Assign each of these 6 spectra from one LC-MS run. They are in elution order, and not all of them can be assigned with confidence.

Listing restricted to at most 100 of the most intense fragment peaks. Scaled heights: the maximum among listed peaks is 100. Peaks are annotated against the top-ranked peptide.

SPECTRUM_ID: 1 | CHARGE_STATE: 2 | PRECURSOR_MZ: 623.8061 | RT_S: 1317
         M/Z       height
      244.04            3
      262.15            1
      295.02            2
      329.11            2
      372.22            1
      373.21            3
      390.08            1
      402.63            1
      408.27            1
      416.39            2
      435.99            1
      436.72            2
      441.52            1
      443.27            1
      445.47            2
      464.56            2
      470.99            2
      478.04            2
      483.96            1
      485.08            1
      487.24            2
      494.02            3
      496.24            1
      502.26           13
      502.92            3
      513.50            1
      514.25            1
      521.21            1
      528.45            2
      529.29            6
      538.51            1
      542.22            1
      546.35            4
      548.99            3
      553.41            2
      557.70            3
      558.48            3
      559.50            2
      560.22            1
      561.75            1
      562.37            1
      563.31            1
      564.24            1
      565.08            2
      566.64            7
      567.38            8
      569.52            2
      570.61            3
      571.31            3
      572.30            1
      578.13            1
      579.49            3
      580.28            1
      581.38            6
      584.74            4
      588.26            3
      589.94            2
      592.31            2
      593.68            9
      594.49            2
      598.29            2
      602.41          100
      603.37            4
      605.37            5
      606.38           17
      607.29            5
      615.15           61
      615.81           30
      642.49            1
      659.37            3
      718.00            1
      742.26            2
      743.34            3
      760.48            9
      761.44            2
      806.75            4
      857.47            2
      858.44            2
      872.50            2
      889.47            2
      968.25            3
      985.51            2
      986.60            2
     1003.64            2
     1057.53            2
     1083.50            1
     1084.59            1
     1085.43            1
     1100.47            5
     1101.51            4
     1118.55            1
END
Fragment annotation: 546.35 (y4), 659.37 (y5 +L), 760.48 (y6 +T), 502.26 (y8++ +NE), 487.24 (b4), 588.26 (b5 +T), 857.47 (b7 +LR), 1100.47 (b9 +QD), 373.21 (y3-NH3), 529.29 (y4-NH3), 743.34 (y6-NH3), 872.50 (y7-NH3), 571.31 (b5-NH3), 615.15 (precursor-H2O++), 572.30 (b5-NH3 isotope), 761.44 (y6 isotope), 1101.51 (b9 isotope)
Match: (+43.01)-AENETLRQDK
Est. probability: 0.90
Modified residues: carbamylation on the N-terminus
Cleavages seen: 6 of 9
Protein match: Uncharacterized membrane protein YttA (yttA, Q795Q5)

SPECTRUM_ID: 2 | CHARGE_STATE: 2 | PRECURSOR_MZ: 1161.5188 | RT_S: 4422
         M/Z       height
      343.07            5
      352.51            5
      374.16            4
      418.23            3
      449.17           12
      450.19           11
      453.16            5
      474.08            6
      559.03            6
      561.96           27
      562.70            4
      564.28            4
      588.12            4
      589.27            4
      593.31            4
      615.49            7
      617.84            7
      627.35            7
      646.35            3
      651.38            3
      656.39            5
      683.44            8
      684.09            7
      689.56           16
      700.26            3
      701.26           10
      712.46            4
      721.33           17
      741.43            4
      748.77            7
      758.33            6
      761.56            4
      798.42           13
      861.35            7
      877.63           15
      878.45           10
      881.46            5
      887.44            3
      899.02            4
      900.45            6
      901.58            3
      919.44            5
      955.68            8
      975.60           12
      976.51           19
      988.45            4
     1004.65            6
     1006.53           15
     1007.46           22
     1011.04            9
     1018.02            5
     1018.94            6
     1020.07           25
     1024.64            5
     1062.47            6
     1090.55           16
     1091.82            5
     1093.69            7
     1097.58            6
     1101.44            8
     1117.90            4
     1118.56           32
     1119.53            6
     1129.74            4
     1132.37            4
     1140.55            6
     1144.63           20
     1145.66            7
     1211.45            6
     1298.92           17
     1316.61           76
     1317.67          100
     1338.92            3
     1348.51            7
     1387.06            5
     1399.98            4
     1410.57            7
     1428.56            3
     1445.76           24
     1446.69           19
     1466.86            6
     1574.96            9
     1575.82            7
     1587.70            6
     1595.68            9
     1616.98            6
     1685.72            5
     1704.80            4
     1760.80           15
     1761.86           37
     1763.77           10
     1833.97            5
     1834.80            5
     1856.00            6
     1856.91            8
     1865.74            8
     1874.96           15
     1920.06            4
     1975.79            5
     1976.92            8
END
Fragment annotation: 418.23 (y4), 689.56 (y7 +EAA), 861.35 (y9 +TA), 975.60 (y11 +GG), 1090.55 (y12 +D), 1316.61 (y14 +PE), 1445.76 (y15 +E), 1574.96 (y16 +E), 1760.80 (y18 +GE), 449.17 (b3 +(+57.02)-VEY), 877.63 (b7), 1006.53 (b8 +E), 1833.97 (b17), 1975.79 (b19 +AA), 900.45 (y10-H2O), 1685.72 (y17-H2O), 1856.00 (y19-H2O), 1856.91 (y19-NH3), 988.45 (b8-H2O), 878.45 (b7 isotope), 1446.69 (y15 isotope), 1575.82 (y16 isotope), 1834.80 (b17 isotope)
Match: (+57.02)-VEYLGEEEPEDGGTAEAAAEAK
Est. probability: 0.75

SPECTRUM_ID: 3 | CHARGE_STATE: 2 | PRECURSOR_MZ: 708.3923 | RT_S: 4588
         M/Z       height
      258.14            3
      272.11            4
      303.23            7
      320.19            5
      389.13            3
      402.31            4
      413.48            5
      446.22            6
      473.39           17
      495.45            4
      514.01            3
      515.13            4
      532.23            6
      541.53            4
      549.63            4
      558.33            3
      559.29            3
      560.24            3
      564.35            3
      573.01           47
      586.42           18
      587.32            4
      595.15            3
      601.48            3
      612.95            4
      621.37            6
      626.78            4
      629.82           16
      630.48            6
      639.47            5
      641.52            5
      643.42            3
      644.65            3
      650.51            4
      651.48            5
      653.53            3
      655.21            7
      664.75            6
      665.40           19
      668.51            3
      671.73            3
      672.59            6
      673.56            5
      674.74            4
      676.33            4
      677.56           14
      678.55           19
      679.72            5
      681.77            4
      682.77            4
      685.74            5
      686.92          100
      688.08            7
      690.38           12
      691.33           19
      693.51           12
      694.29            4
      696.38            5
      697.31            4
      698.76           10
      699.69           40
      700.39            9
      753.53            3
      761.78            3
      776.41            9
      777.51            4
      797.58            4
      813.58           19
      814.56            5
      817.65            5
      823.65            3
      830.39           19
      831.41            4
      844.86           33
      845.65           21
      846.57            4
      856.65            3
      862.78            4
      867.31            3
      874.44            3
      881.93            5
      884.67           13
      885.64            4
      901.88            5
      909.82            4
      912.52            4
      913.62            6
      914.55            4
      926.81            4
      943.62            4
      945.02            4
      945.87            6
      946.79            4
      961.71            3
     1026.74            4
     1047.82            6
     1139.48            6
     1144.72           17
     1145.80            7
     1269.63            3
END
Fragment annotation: 303.23 (y2 +RK), 402.31 (y3 +V), 473.39 (y4 +A), 586.42 (y5 +I), 813.58 (y7 +NI), 884.67 (y8 +A), 1144.72 (y10 +PY), 573.01 (y10++), 629.82 (y11++ +N), 272.11 (b2 +(+43.01)-NN), 532.23 (b4 +PY), 830.39 (b7 +ANI), 943.62 (b8 +I), 1269.63 (b11 +AVR), 515.13 (b4-NH3), 699.69 (precursor-H2O++), 587.32 (y5 isotope), 814.56 (y7 isotope), 831.41 (b7 isotope), 885.64 (y8 isotope), 1145.80 (y10 isotope)
Match: (+43.01)-NNPYANIIAVRK
Est. probability: 0.85
Modified residues: carbamylation on the N-terminus
Cleavages seen: 9 of 11
Protein match: Methionine-binding lipoprotein MetQ (metQ, O32167)

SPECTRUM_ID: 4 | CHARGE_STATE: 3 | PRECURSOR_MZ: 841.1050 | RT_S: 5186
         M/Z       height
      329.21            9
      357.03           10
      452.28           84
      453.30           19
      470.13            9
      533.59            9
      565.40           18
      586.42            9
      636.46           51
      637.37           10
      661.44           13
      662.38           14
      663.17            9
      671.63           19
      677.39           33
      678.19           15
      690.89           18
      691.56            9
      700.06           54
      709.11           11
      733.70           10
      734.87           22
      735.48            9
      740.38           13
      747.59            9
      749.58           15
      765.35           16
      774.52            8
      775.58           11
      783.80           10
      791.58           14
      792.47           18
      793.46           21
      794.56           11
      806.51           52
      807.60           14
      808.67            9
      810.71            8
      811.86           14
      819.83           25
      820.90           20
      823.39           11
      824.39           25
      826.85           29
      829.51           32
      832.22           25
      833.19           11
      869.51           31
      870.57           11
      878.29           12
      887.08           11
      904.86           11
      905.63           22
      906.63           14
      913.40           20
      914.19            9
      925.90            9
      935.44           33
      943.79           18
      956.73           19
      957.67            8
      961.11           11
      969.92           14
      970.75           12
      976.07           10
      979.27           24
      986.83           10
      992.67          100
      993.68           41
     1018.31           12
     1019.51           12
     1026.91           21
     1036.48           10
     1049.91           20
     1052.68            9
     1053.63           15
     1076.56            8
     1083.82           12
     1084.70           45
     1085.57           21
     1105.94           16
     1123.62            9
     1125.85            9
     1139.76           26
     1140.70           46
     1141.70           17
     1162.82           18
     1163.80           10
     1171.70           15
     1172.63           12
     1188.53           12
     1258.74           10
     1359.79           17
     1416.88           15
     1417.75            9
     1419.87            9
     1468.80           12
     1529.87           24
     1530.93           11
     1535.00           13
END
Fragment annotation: 452.28 (y4), 565.40 (y5 +I), 636.46 (y6 +A), 749.58 (y7 +I), 806.51 (y8 +G), 935.44 (y9 +E), 992.67 (y10 +G), 1162.82 (y12 +GI), 1139.76 (y22++), 740.38 (b6), 869.51 (b7 +E), 1171.70 (b10 +SQS), 586.42 (b10++), 1258.74 (b11 +S), 1359.79 (b12 +T), 709.11 (b13++ +G), 1529.87 (b14 +I), 765.35 (b14++), 887.08 (b17++ +GEG), 943.79 (b18++ +I), 979.27 (b19++ +A), 700.06 (b13-H2O++), 329.21 (a3), 453.30 (y4 isotope), 637.37 (y6 isotope), 807.60 (y8 isotope), 870.57 (b7 isotope), 993.68 (y10 isotope), 1163.80 (y12 isotope), 1172.63 (b10 isotope), 1530.93 (b14 isotope)
Match: (+43.01)-EAILNRESQSSTGIGEGIAIPHAK
Est. probability: 0.85
Modified residues: carbamylation on the N-terminus
Cleavages seen: 14 of 23
Protein match: PTS system fructose-specific EIIABC component (fruA, P71012)

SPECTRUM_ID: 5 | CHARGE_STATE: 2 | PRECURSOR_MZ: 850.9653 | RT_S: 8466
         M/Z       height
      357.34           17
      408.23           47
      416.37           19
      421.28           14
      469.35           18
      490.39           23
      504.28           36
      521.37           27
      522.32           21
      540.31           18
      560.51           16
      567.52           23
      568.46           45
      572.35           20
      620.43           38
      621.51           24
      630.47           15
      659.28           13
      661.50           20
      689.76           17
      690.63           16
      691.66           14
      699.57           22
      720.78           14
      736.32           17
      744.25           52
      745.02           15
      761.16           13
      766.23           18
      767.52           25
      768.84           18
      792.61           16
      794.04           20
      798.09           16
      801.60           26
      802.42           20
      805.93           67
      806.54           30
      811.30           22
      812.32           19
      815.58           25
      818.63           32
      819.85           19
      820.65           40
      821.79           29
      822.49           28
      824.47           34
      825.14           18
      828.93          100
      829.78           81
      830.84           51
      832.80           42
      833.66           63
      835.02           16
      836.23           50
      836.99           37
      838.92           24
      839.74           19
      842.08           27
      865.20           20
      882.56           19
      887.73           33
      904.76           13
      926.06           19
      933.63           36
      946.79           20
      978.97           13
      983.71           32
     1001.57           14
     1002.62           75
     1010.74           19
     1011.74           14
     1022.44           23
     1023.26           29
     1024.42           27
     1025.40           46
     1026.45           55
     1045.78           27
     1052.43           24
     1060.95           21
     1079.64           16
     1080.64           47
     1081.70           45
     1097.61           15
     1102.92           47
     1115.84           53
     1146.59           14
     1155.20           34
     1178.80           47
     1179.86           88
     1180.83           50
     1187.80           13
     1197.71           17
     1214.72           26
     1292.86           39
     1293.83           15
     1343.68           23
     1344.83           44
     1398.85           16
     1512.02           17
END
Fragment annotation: -
Match: none found

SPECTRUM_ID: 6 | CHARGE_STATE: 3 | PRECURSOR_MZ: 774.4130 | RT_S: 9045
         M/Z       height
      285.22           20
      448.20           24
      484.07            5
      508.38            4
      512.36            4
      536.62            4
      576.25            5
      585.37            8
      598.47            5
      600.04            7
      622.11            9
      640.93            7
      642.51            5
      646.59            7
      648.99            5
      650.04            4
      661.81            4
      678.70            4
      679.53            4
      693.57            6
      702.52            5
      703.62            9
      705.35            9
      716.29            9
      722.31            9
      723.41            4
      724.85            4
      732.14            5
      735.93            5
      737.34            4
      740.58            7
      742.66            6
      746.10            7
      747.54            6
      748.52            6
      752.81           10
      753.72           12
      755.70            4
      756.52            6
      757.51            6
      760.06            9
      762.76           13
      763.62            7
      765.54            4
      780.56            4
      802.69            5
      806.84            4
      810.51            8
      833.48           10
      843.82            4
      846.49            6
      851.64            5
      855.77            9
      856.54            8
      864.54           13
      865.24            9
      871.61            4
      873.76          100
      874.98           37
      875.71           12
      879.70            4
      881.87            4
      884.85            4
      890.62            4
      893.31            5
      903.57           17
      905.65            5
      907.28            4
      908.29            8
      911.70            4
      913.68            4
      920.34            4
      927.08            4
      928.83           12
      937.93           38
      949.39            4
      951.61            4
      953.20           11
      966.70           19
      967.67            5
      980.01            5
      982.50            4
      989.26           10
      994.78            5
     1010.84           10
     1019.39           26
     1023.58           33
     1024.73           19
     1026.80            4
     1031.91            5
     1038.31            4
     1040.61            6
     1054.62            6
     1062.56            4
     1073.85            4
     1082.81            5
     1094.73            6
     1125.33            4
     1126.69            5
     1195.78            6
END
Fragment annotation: 508.38 (y4), 722.31 (y6 +TI), 966.70 (y8 +PF), 1023.58 (y9 +G), 1094.73 (y10 +A), 1195.78 (y11 +T), 703.62 (y13++ +PL), 873.76 (y16++ +PDQ), 937.93 (y17++ +Q), 1019.39 (y18++ +Y), 285.22 (b3 +(+43.01)-GIA), 448.20 (b4 +Y), 576.25 (b5 +Q), 705.35 (y6-NH3), 864.54 (y16-H2O++), 723.41 (y6 isotope), 967.67 (y8 isotope), 1024.73 (y9 isotope)
Match: (+43.01)-GIAYQPDQPLTAGPFTITFLK
Est. probability: 0.90
Modified residues: carbamylation on the N-terminus
Cleavages seen: 10 of 20
Protein match: Probable metallo-hydrolase YhfI (yhfI, O07607)

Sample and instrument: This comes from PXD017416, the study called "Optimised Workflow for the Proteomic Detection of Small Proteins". The sample analysed here came from Bacillus subtilis subsp. subtilis str. 168. Sample conditions: strain: 168 trp+; material: cells; extract: Lys-C digest; method: LTQ Orbitrap Elite, CID. The peptide ions were fragmented by CID. Fragment tolerance: 0.5 m/z.